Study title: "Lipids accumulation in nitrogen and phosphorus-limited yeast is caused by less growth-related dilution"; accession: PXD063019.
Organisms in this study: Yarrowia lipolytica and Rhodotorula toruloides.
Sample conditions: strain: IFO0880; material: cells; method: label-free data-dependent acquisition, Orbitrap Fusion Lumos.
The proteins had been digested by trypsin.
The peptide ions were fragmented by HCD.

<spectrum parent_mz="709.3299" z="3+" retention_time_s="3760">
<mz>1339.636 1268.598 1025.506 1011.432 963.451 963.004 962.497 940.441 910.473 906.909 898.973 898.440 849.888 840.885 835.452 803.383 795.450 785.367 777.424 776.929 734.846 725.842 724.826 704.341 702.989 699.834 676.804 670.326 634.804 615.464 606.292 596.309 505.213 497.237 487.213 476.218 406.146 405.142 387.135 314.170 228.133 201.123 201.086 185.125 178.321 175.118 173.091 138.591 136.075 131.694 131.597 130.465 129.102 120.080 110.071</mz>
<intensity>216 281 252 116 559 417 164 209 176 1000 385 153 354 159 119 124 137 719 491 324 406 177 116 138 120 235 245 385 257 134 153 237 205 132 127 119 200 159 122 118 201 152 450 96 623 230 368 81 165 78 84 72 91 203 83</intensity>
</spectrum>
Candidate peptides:
* AEINETEAGWDDLEHLQR 0.99
Calculated mass: 2124.9712 Da | Matched intensity: 51% | Cleavages seen: 12 of 17 | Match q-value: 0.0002 | Observed mass: 2124.968 Da | Order not shown by the fragments: A1-E2, L13-Q17
Marked peaks:
ion	m/z
immonium H	110.07
a2	173.09
y1	175.12
b2	201.09
internal IN	228.13
b3	314.17
y9(2+)	606.29
y10(2+)	634.80
y11(2+)	670.33
y12-18(2+)	725.84
y12(2+)	734.85
y13(2+)	785.37
y6	795.45
y14-18(2+)	840.89
y14(2+)	849.89
y15(2+)	906.91
y7	910.47
y16(2+)	963.45
y8	1025.51
y10	1268.60
y11	1339.64